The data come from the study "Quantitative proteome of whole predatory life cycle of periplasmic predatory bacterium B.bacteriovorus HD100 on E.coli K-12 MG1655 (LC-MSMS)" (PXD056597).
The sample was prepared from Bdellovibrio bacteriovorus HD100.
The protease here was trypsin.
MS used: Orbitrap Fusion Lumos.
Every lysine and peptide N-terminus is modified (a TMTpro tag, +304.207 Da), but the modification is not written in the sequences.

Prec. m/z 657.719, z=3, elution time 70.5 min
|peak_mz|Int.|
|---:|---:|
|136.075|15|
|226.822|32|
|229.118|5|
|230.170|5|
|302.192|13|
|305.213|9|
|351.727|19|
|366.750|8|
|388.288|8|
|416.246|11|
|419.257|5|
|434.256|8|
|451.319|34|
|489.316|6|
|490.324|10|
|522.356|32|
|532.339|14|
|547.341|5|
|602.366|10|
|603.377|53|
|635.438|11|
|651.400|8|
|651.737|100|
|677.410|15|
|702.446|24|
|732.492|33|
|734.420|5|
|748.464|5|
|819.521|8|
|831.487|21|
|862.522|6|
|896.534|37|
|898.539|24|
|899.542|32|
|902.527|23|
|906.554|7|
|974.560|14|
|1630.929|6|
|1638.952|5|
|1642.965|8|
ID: NIAVEAYSSPLAK
Confidence: 99%
Also possible: n/a
Mods: only the fixed ones
Calculated mass: 1970.1334 Da
Intensity explained: 43%
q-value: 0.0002
Protein: Putative RTX family exoprotein (Bd1623, Q6MMK5)
Protein positions: 1097-1109
Organism: Bdellovibrio bacteriovorus
Observed mass: 1970.135 Da
Residues the ladder does not order: none
Ions assigned: imm(Y) = 136.075, internal VE = 229.118, intact tag = 305.213, y4^2 = 366.750, b1 = 419.257, y1 = 451.319, y2 = 522.356, b2 = 532.339, b3 = 603.377, y3 = 635.438, b4 = 702.446, y4 = 732.492, y5 = 819.521, b5 = 831.487, b6 = 902.527, y6 = 906.554